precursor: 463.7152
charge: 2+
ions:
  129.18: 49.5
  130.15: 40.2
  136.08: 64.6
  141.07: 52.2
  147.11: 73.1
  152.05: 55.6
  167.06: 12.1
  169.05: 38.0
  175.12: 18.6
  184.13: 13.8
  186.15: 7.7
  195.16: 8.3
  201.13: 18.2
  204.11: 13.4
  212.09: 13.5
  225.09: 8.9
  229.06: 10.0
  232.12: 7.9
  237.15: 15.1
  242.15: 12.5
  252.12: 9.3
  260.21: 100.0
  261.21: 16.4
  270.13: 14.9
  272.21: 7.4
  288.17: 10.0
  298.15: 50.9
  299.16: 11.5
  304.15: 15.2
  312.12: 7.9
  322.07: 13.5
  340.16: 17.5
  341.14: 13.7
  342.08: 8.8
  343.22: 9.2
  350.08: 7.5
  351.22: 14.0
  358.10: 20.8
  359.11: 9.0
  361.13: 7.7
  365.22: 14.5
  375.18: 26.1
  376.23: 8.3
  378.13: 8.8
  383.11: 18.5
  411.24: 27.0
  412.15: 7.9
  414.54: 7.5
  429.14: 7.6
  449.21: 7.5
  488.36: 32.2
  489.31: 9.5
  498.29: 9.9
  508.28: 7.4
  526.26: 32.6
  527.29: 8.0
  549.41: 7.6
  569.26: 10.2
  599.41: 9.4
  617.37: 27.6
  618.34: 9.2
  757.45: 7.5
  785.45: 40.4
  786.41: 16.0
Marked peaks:
| m/z | ion |
|---|---|
| 147.11 | y1 +K |
| 260.21 | y2 +I |
| 375.18 | y3 +D |
| 488.36 | y4 +L |
| 617.37 | y5 +E |
| 129.18 | y1-H2O |
| 242.15 | y2-H2O |
| 757.45 | y7-H3PO4 |
| 141.07 | b2-H3PO4 |
| 212.09 | b3-H3PO4 |
| 569.26 | b6-H3PO4 |
| 376.23 | y3 iso1 |
| 489.31 | y4 iso1 |
| 618.34 | y5 iso1 |
Sequences that fit:
1. AS[+79.9663]AELDIK, near certain
Modifications: phosphorylation on S2 | Elemental formula: C36H64N9O17P | Theoretical neutral mass: 925.4158 Da | Error: +0.1 ppm | Intensity explained: 34% | Protein: Microtubule-associated protein 1B (Map1b, P14873) | Organism: Mus musculus | Measured neutral mass: 925.416 Da

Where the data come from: This sample is of Mus musculus origin. Recorded on Orbitrap Fusion Lumos. The fragment scans are low resolution (about ±0.5 m/z).